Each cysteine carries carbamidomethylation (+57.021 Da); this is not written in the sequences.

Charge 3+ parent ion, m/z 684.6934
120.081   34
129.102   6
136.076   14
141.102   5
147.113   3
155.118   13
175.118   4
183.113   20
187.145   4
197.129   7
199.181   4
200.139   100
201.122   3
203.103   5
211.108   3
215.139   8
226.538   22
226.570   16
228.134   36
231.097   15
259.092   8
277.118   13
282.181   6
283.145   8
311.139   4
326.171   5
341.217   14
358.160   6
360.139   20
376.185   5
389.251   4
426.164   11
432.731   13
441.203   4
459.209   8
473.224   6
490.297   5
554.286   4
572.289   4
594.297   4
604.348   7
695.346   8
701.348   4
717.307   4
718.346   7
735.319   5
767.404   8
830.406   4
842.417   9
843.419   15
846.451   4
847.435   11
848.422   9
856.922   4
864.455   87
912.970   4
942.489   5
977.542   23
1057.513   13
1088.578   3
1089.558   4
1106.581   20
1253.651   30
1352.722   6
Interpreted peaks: Imm-F 120.081, y1-H2O 129.102, Imm-Y 136.076, y1 147.113, int LT-CO 187.145, int LT-H2O 197.129, a2 200.139, int TE-CO 203.103, b2-NH3 211.108, int LT 215.139, b2 228.134, int TE 231.097, int EE 259.092, int FE 277.118, b3 341.217, int EEV 358.160, int TEE 360.139, int EVF 376.185, y3 389.251, y7²⁺ 432.731, int TEEV 459.209, int LTEE 473.224, y4 490.297, b5-NH3 554.286, int PYNTNK 718.346, y6 767.404, y7-H2O 846.451, y7-NH3 847.435, y7 864.455, y15²⁺ 912.970, y8 977.542, b9-H2O 1057.513, y9-H2O 1088.578, y9-NH3 1089.558, y9 1106.581, y10 1253.651, y11 1352.722
Interpretation: NLLTEEVFELPYNTNKK, 0.99
PTMs: none
Chemical formula: C93H146N22O30
Calculated mass: 2051.0575 Da
Precursor mass error: +0.4 ppm
Intensity explained: 73%
Backbone bonds with an ion: 11 of 16
Taxon: Fervidobacterium changbaicum
Peptide ends: one end was not made by the enzyme

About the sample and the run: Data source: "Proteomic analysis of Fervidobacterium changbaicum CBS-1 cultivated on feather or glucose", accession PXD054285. The sample comes from Fervidobacterium changbaicum. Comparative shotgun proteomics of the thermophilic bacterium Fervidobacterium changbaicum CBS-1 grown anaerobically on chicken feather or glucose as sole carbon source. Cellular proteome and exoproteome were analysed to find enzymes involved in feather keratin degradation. Experimental condition: strain: CBS-1; genome: CP026721. Digestion: trypsin. The instrument used was Orbitrap Exploris 480.